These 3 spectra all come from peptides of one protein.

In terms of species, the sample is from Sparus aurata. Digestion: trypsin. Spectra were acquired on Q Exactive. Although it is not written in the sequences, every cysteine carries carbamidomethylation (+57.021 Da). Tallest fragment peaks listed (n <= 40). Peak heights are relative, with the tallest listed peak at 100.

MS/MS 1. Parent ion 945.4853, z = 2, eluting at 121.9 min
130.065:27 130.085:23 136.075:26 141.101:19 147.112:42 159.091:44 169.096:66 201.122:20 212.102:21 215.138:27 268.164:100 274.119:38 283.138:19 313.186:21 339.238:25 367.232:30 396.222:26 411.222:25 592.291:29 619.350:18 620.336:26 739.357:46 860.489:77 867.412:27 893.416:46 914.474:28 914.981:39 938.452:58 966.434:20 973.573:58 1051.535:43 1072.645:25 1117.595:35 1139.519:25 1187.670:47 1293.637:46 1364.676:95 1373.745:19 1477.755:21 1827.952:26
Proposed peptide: ICDQWDVLGALTQSRK [very likely]
Interpreted peaks: y1-NH3 (130.085), y1 (147.112), immonium W (159.091), b2 (274.119), y5 (619.350), y8 (860.489), y9 (973.573), y10 (1072.645), y11 (1187.670), y12 (1373.745)
Further peaks fit a co-eluting peptide: LAQTLANQLAQFTDTQK [z=2] - b3 (313.186), y5 (592.291), y6 (739.357), y7 (867.412), y8 (938.452), y9 (1051.535), y11 (1293.637), y12 (1364.676), y13 (1477.755)

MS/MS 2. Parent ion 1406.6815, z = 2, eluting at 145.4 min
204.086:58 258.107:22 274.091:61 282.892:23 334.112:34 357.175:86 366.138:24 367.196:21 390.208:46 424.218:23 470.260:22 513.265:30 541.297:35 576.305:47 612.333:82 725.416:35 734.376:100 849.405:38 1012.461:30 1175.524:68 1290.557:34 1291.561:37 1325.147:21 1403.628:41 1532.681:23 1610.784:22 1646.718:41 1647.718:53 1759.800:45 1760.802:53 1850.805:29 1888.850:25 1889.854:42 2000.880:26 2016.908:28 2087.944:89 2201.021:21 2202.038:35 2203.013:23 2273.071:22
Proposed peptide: VEQIAAIAQELNELDYYDSASVNTR [near certain]
Interpreted peaks: int EQ (258.107), b3 (357.175), y3 (390.208), b4 (470.260), b5 (541.297), y5 (576.305), b6 (612.333), b7 (725.416), y7 (734.376), y8 (849.405), y9 (1012.461), y10 (1175.524), y11 (1290.557), y11+i (1291.561), y12 (1403.628), y13 (1532.681), y14 (1646.718), y14+i (1647.718), y15 (1759.800), y15+i (1760.802), y16 (1888.850), y16+i (1889.854), y17 (2016.908), y18 (2087.944), y19 (2201.021), y19+i (2202.038)

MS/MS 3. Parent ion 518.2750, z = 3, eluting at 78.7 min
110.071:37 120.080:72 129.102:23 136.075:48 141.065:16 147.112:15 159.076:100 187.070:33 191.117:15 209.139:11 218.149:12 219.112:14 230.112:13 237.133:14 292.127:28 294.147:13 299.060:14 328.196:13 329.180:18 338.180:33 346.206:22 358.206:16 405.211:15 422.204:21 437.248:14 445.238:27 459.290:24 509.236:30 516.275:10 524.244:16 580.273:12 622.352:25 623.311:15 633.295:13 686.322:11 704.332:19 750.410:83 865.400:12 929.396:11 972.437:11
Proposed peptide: FATQANAVGAYIQAK [near certain]
Interpreted peaks: immonium F (120.080), y1-H2O (129.102), immonium Y (136.075), y1 (147.112), a2 (191.117), y2 (218.149), b2 (219.112), int TQ (230.112), int GAY (292.127), y3-H2O (328.196), y3-NH3 (329.180), y3 (346.206), int YIQ (405.211), y4 (459.290), y5 (622.352), b6 (633.295), b7-H2O (686.322), b7 (704.332), y7 (750.410)
Further peaks fit a co-eluting peptide: DASLHVFSDASGAM(+15.99)K [z=3] - b2 (187.070), y2 (294.147), y4 (422.204), y5 (509.236), b5 (524.244), y6 (580.273), b6 (623.311), y9 (929.396), b9 (972.437)

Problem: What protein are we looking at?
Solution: Actinin alpha 4 (ACTN4, A0A671W9K9).

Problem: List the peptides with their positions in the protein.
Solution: VEQIAAIAQELNELDYYDSASVNTR (526-550), ICDQWDVLGALTQSRK (554-569), FATQANAVGAYIQAK (710-724).

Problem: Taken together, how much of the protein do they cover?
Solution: 56 of 902 residues (6%).